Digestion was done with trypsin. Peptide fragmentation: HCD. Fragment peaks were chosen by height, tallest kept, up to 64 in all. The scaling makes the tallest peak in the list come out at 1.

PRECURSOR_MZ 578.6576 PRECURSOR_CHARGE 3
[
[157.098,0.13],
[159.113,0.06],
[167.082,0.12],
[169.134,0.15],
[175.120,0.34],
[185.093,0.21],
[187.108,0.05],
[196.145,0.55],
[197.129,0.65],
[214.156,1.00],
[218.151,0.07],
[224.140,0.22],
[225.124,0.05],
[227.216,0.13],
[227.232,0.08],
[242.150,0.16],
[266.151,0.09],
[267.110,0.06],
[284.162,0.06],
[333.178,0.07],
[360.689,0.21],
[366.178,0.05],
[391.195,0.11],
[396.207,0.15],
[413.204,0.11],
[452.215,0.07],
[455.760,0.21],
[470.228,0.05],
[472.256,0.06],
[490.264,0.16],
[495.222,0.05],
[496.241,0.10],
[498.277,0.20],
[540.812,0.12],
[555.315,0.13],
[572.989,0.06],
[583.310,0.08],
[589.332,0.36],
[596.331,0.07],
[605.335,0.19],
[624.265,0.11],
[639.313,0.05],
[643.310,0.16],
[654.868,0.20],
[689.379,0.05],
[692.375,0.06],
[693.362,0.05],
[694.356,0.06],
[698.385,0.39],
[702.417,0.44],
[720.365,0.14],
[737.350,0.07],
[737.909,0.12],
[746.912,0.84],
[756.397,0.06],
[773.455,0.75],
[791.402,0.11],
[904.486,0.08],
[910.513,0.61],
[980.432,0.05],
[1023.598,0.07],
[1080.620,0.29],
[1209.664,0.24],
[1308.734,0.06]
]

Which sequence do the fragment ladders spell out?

Charge 3+ and m/z 578.6576 put the neutral mass of the precursor at 1732.951 Da.

Here is the y series, read from the C-terminus and starting from water plus a proton (19.018):
y1 175.120: +156.102 = R
y3 391.195: +216.075 = maybe C + L/I, or D + T, or E + S; order not shown
y4 490.264: +99.069 = V
y5 589.332: +99.068 = V
y6 702.417: +113.085 = L/I
y7 773.455: +71.038 = A
y8 910.513: +137.058 = H
y9 1023.598: +113.085 = L/I
y10 1080.620: +57.022 = G
y11 1209.664: +129.044 = E
y12 1308.734: +99.070 = V
Going from the last y ion to the whole peptide (MH+): 425.22 = a stretch that the mass alone does not identify

So far the sequence reads {425.22}VEGLHALVV{216.075}R, with masses in place of the unread parts. L stands for leucine or isoleucine, which have the same mass.

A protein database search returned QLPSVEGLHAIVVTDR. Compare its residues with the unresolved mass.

425.22 Da is QLPS, whose residues add up to 425.227.
216.075 Da is TD, whose residues add up to 216.075.
Whole peptide: calculated 1732.947 Da, measured 1732.951.

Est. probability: 99%
Ions assigned: 157.098 -> int. PS-CO, 159.113 -> int. SV-CO, 167.082 -> int. PS-H2O, 175.120 -> y1, 185.093 -> int. PS, 187.108 -> int. SV, 214.156 -> a2, 224.140 -> b2-H2O, 225.124 -> b2-NH3, 242.150 -> b2, 266.151 -> int. PSV-H2O, 284.162 -> int. PSV, 391.195 -> y3, 413.204 -> int. PSVE, 455.760 -> y8(2+), 470.228 -> int. PSVEG, 472.256 -> y4-H2O, 490.264 -> y4, 498.277 -> y14(3+), 540.812 -> y10(2+), 583.310 -> int. PSVEGL, 589.332 -> y5, 596.331 -> y11-H2O(2+), 605.335 -> y11(2+), 654.868 -> y12(2+), 689.379 -> y13-H2O(2+), 693.362 -> b7-H2O, 698.385 -> y13(2+), 702.417 -> y6, 737.909 -> y14-H2O(2+), 746.912 -> y14(2+), 773.455 -> y7, 910.513 -> y8, 1023.598 -> y9, 1080.620 -> y10, 1209.664 -> y11, 1308.734 -> y12
Likely interfering peptide: EHVEEINELFYDAK (3+, m/z 579.28): 218.151 -> y2, 267.110 -> b2, 333.178 -> y3, 366.178 -> b3, 495.222 -> b4, 496.241 -> y4, 624.265 -> b5, 643.310 -> y5, 737.350 -> b6, 756.397 -> y6, 980.432 -> b8